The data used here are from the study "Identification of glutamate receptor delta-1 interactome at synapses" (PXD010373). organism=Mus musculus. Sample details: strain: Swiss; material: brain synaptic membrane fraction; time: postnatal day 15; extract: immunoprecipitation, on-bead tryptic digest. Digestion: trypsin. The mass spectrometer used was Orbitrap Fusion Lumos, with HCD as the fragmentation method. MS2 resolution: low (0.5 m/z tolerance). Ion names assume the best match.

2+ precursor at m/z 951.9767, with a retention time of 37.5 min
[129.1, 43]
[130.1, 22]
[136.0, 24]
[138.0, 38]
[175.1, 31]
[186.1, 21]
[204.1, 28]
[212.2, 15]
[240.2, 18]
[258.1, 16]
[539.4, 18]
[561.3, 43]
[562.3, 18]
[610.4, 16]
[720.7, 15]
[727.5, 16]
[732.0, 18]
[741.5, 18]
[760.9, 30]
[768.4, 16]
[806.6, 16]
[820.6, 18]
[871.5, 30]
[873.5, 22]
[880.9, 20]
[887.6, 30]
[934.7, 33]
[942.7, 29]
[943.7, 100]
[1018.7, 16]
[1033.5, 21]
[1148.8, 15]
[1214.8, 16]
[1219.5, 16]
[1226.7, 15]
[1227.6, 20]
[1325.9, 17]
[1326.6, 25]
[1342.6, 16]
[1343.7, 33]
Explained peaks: 136.0: imm. Y; 175.1: y1; 258.1: y2-H2O; 561.3: y5; 562.3: y5 isotope; 871.5: b7; 887.6: y15++; 1227.6: b10; 1342.6: b11
Ranked matches:
  EYIGHRDGIWDVSVTR (0.90)
Modified residues: none
Error: +0.2 ppm
Bond coverage: 5 of 15
Organism: Mus musculus
Precursor neutral mass: 1901.939 Da
Residues whose order the peaks leave open: Y2-D7, G8-W10, V12-T15